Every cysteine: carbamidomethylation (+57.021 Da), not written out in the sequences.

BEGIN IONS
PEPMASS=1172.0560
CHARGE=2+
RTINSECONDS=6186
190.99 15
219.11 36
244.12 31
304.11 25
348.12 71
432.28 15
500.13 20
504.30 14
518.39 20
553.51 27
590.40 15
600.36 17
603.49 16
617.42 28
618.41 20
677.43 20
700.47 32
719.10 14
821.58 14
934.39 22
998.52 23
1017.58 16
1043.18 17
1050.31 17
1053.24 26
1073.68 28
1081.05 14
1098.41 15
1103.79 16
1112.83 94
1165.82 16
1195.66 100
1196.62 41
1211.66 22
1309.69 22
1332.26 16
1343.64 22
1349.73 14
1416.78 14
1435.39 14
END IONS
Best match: M[Oxidation]AELGVFGITIPEEYGGMGMPK - 0.50; M[Oxidation]AELGVFGLTIPEEYGGMGMPK - 0.50
These differ only by I and L, which have the same mass.
Ion assignments (best match):
190.99 a2
219.11 b2
244.12 y2
348.12 b3
432.28 y4
500.13 b5-H2O
518.39 b5
617.42 b6
677.43 y7
821.58 b8
934.39 b9
998.52 y19^2+
1017.58 b10-H2O
1098.41 y10
1195.66 y11
1196.62 y11 iso1

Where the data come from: This one is from Methylorubrum extorquens PA1. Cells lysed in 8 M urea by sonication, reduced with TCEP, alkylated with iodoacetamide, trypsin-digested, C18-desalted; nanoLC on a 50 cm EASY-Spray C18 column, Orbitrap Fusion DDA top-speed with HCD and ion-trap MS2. Experimental condition: strain: PA1; material: bacterial cells. The proteins were cleaved with trypsin. The instrument in this experiment was Orbitrap Fusion; ions were fragmented by HCD. Fragments were measured at unit resolution, so match them within 0.5 m/z.